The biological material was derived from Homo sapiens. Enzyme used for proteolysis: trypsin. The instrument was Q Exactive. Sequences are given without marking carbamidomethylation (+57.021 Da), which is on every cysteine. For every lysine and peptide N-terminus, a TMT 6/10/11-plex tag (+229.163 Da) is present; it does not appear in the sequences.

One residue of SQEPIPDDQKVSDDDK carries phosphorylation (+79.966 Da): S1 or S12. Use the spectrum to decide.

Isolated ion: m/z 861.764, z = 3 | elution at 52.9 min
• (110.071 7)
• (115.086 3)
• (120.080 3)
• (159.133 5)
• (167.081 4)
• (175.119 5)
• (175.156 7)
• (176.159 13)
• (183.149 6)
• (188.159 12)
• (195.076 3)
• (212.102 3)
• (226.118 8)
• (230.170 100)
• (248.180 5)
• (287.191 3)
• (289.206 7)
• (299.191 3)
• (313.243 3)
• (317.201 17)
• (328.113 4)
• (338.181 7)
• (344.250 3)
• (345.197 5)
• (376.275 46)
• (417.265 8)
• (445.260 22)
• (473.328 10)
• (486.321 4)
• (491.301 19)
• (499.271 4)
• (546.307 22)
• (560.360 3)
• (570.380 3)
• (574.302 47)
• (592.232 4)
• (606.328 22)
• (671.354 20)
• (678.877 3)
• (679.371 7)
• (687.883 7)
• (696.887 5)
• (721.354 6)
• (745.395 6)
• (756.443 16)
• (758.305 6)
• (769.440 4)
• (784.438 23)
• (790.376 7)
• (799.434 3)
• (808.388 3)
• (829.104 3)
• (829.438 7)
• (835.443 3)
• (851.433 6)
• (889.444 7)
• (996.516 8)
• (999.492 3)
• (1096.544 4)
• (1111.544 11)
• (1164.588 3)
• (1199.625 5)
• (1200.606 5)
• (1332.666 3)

Site assignment: S12 (SQEPIPDDQKVS[+79.9663]DDDK). b2 at 445.260, b3 at 574.302 and b5 at 784.438 can be matched with the modification on S12, but not with it on S1.

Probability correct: 0.99
Interpreted peaks: y1 (376.275), y2 (491.301), y3 (606.328), y4 (721.354), b1 (317.201), b2 (445.260), b3 (574.302), b4 (671.354), b5 (784.438), b7 (996.516), b8 (1111.544), y5-H3PO4 (790.376), y6-H3PO4 (889.444), y8-H3PO4 2+ (687.883), y9-H3PO4 2+ (745.395), y11-H3PO4 2+ (851.433), a1 (289.206), a2 (417.265), a3 (546.307), a5 (756.443), prec-H3PO4 3+ (829.104), int PDD (328.113), int QK (486.321), cleaved tag (230.170), prec-H3PO4 3+ M+1 (829.438)